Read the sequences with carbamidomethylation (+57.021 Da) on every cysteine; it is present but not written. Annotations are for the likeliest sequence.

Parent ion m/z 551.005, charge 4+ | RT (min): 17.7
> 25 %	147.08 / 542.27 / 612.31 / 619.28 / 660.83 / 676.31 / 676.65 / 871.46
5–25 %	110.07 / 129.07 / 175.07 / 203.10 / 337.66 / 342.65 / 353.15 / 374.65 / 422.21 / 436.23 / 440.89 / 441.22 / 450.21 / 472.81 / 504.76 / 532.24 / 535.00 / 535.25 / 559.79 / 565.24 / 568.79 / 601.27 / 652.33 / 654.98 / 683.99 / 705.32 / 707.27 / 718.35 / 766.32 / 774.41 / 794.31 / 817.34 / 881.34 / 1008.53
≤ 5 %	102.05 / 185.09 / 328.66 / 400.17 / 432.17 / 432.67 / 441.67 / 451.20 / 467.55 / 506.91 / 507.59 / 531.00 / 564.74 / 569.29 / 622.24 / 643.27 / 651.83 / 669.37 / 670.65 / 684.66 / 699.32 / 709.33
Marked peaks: y13++ at 660.83; y8 at 871.46; y20+++ isotope at 676.65; y20+++ at 676.31; a2 at 147.08; y12++ at 612.31; b7 at 619.28; y13+++ at 440.89; imm. H at 110.07; y8++ at 436.23; y21+++ at 705.32; y14++ at 718.35; y2 at 203.10; b2 at 175.07; b9 at 881.34; int(PSGAH) at 450.21; b7-H2O at 601.27; y11++ at 568.79; p-CH4SO++++ at 535.00; int(GA) at 129.07; y9++ at 504.76; y11-H2O++ at 559.79; b8-H2O++ at 374.65; p-CH4SO++++ isotope at 535.25; b9-CH4SO at 817.34; b8 at 766.32; y7 at 774.41; b6 at 532.24; int(SGAH) at 353.15; y6-H2O at 669.37; b21+++ at 699.32; y13-H2O++ at 651.83; b9-H2O++ isotope at 432.67; b9-H2O++ at 432.17; y2-H2O at 185.09
Proposed peptides:
- SSGRSGSM(+15.99)DPSGAHPSVRQTPS | 0.99
Modifications: oxidation on M8
Chemical formula: C86H141N31O35S
Calculated monoisotopic mass: 2199.9927 Da
Matched intensity: 75%
Cleavages seen: 13 of 21
Protein match: KH domain-containing, RNA-binding, signal transduction-associated protein 1 (KHDRBS1, Q07666)
Precursor neutral mass: 2199.991 Da

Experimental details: The analysed material came from Homo sapiens. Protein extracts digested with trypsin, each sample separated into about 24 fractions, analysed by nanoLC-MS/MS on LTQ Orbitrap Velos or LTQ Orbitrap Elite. Fragmented using HCD.